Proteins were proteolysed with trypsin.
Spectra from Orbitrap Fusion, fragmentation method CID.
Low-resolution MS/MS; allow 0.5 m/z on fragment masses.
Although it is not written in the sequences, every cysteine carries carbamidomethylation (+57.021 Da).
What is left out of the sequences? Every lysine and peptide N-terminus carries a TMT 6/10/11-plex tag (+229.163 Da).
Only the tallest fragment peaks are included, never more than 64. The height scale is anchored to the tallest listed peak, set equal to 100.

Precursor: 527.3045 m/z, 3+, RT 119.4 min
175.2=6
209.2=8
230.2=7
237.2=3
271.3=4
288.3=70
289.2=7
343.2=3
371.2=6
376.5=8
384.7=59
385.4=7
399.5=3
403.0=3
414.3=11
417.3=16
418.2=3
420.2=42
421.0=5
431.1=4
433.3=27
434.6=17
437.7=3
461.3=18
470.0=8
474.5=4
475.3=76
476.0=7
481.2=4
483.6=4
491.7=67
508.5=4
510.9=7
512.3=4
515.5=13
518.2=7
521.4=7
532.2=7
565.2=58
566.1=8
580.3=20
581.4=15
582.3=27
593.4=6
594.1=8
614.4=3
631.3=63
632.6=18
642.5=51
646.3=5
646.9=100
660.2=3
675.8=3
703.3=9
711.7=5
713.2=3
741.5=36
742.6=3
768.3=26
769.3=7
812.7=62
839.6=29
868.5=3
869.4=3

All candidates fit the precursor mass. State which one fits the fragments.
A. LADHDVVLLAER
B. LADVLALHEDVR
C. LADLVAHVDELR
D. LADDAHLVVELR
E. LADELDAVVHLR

C fits best. Matching b and y ions: 4 for A, 12 for B, 20 for C, 11 for D and 7 for E.

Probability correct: 99%
Peak identities:
175.2  y1
288.3  y2
417.3  y3
209.2  y3^2
532.2  y4
631.3  y5
768.3  y6
384.7  y6^2
839.6  y7
420.2  y7^2
470.0  y8^2
343.2  b1
414.3  b2
642.5  b4
741.5  b5
812.7  b6
475.3  b7^2
582.3  b9^2
646.9  b10^2
703.3  b11^2
418.2  y3 M+1
742.6  b5 M+1
769.3  y6 M+1